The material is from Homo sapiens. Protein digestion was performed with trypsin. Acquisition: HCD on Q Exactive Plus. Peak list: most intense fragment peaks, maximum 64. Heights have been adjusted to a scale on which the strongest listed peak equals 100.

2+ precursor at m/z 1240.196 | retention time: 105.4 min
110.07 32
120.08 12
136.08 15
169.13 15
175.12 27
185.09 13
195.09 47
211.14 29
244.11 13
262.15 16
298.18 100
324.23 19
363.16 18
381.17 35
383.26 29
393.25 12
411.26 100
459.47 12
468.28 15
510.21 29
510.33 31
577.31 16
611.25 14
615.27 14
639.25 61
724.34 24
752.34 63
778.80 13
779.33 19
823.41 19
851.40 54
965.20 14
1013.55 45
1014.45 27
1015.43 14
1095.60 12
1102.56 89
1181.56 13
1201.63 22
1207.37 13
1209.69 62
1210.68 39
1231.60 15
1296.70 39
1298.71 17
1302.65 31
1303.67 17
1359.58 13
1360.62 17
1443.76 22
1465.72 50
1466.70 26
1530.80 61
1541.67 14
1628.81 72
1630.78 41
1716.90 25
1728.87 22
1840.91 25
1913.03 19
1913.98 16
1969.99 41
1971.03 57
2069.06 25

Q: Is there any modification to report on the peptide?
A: No reportable modification.

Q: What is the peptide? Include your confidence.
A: SPLLVGPVSVSFSPVPSLAEIVER (confidence 99%)

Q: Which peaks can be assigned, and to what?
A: y1 at 175.12, y9 at 1013.55, y11 at 1209.69, y12 at 1296.70, y13 at 1443.76, y14 at 1530.80, y16 at 1716.90, y18 at 1913.03, b2 at 185.09, b3 at 298.18, b4 at 411.26, b5 at 510.33, y10-17 at 1095.60, b4-18 at 393.25, a4 at 383.26, internal PLL at 324.23, F immonium at 120.08

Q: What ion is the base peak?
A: Assignment for m/z 411.26: b4, i.e. the first 4 residues (SPLL), charge 1+.